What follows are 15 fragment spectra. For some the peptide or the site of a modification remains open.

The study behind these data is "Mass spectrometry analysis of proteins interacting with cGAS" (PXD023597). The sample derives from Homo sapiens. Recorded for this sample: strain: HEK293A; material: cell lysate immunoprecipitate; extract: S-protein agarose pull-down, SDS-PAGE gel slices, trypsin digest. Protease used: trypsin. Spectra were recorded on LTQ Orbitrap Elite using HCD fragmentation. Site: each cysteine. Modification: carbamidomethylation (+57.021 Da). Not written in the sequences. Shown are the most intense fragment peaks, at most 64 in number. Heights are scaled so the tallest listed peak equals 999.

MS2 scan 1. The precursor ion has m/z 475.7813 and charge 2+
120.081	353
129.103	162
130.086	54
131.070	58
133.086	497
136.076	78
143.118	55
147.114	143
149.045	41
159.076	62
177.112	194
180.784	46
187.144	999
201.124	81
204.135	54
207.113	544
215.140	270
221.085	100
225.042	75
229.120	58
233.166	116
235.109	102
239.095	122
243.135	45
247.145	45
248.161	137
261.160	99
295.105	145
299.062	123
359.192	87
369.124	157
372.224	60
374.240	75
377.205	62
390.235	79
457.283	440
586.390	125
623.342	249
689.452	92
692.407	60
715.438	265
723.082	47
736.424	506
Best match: TIIFVETK (confidence 0.85); other (confidence 0.15)
Modified residues: none | Monoisotopic mass: 949.5484 Da | Share of listed intensity explained: 54%
What each peak is: a2 at 187.144, y6 at 736.424, b4-H2O at 457.283, Imm-F at 120.081, b2 at 215.140, y5 at 623.342, y1-H2O at 129.103, y1 at 147.114, y2 at 248.161, int IF-CO at 233.166, int IF at 261.160, y3-H2O at 359.192, int VE-CO at 201.124, y3 at 377.205, int VE at 229.120, y1-NH3 at 130.086, int FV at 247.145

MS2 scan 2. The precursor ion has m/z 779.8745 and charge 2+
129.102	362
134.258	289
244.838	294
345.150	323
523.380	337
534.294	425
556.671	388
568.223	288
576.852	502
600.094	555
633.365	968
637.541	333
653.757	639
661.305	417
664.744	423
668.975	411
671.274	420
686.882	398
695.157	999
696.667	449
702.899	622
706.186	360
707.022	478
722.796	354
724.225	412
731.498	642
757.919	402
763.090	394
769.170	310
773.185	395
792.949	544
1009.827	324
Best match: none found

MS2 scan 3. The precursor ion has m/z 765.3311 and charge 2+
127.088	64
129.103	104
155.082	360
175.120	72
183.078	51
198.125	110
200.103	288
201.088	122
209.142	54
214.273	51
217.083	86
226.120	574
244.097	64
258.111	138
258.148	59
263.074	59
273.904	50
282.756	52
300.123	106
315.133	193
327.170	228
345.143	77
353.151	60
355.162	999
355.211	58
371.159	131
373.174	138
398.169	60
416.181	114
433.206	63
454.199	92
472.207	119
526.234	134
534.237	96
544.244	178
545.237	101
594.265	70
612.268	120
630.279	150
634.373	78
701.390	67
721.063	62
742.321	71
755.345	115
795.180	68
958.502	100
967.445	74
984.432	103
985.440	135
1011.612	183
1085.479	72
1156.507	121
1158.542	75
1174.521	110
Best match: none found

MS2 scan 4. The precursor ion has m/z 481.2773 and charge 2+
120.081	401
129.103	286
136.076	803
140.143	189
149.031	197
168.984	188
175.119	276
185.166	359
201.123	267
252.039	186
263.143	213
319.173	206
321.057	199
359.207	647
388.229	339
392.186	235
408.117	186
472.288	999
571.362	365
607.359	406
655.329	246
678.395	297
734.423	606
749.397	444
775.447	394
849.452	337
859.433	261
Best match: no peptide assigned

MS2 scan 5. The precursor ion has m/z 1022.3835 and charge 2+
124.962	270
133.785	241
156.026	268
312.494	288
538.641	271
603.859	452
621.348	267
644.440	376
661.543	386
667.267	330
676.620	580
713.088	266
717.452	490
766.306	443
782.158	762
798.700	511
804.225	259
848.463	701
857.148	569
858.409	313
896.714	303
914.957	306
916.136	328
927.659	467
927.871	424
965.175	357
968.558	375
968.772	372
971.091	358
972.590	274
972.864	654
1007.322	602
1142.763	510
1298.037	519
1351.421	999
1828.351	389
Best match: unassigned

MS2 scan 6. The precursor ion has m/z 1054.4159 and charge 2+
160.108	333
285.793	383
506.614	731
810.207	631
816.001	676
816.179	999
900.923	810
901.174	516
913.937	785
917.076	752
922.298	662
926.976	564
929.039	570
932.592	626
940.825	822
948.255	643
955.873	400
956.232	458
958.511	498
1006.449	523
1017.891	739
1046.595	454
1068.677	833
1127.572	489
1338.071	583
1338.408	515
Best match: not identified

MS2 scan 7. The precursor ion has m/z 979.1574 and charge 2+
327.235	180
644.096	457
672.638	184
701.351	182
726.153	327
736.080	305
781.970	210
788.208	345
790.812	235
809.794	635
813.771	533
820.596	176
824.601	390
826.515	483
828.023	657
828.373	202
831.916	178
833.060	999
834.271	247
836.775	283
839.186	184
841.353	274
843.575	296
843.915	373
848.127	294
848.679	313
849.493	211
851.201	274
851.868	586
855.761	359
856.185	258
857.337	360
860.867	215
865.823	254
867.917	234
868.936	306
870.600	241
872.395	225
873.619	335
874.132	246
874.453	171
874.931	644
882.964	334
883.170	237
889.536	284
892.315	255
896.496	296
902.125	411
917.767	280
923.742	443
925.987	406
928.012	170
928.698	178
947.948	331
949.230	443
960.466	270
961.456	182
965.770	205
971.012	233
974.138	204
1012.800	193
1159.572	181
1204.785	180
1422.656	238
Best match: no peptide assigned

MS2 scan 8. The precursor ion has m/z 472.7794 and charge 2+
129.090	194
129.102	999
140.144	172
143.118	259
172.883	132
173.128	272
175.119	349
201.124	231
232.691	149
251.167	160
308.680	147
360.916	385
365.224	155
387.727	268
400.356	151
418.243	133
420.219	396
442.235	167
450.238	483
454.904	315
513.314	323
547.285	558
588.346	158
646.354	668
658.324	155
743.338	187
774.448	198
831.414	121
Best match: unidentified

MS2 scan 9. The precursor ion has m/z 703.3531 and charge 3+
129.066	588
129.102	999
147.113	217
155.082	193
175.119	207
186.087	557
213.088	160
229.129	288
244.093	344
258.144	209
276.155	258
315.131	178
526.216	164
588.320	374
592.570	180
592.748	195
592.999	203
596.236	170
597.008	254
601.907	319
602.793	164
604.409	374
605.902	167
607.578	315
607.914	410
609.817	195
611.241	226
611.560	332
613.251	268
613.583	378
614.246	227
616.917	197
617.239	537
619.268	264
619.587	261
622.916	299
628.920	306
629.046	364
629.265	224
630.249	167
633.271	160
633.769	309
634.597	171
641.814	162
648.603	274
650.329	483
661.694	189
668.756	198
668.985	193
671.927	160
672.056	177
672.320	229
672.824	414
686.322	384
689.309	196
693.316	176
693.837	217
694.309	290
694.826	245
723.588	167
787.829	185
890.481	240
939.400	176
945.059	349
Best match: none found

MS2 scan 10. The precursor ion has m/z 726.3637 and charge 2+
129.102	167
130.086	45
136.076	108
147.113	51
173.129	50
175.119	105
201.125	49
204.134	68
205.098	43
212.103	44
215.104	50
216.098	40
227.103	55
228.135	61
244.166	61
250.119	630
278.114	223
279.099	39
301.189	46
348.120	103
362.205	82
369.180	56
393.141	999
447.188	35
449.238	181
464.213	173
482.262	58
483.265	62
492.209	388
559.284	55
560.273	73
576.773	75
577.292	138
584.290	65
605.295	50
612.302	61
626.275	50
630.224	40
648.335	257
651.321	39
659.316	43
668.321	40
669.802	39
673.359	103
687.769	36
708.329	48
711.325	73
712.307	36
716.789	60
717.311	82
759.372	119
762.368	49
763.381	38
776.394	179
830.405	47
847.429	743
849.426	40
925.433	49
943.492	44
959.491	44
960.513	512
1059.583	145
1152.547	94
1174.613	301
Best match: no peptide assigned

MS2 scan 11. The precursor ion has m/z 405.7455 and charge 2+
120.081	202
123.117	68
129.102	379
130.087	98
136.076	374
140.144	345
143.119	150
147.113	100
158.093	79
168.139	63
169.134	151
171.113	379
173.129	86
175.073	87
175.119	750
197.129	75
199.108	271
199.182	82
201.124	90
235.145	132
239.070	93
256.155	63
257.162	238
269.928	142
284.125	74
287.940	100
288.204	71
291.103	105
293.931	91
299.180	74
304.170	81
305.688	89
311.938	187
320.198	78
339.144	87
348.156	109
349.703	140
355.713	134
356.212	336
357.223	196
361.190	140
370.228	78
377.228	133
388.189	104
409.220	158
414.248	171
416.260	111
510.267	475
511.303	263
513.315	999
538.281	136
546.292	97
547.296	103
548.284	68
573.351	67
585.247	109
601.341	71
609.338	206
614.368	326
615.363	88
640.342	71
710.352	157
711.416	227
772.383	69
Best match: VPTPIQR (confidence 0.70); other (confidence 0.30)
What each peak is: y4 at 513.315, y1 at 175.119, y6++ at 356.212, y5 at 614.368, y4++ at 257.162, y6 at 711.416, a2 at 169.134, y3 at 416.260, y1-NH3 at 158.093, b2 at 197.129

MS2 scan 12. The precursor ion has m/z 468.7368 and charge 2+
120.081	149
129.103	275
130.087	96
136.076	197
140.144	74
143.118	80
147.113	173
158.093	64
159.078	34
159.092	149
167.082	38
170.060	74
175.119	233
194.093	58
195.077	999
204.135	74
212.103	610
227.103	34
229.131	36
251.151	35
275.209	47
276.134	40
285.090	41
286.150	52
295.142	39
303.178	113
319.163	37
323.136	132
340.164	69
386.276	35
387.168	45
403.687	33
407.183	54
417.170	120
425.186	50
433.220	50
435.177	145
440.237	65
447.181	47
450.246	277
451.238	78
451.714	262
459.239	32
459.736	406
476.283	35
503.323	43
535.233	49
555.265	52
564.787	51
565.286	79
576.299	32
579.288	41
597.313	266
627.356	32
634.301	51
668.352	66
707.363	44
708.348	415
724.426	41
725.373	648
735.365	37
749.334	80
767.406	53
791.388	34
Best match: no peptide assigned

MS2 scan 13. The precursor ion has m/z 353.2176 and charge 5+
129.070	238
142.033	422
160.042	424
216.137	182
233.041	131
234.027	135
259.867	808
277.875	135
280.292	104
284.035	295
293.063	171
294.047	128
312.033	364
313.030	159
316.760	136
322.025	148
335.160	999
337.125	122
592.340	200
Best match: none found

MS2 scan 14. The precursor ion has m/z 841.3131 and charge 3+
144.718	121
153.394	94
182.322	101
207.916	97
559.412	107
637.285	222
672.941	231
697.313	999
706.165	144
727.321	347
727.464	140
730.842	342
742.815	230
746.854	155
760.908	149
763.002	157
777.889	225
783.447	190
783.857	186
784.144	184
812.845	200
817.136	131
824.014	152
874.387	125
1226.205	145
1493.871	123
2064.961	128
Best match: unidentified

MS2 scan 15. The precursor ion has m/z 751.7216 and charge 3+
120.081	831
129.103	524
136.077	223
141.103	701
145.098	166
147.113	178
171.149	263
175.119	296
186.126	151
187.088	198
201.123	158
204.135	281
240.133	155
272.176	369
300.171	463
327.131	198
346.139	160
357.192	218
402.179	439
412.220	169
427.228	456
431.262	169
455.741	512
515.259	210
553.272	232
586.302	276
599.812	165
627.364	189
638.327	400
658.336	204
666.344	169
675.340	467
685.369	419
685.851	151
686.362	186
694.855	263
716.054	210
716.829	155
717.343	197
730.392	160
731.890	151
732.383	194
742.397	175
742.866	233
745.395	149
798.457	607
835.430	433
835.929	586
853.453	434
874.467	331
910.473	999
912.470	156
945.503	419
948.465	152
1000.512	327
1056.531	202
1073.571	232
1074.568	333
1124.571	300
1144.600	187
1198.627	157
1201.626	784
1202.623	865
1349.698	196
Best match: none found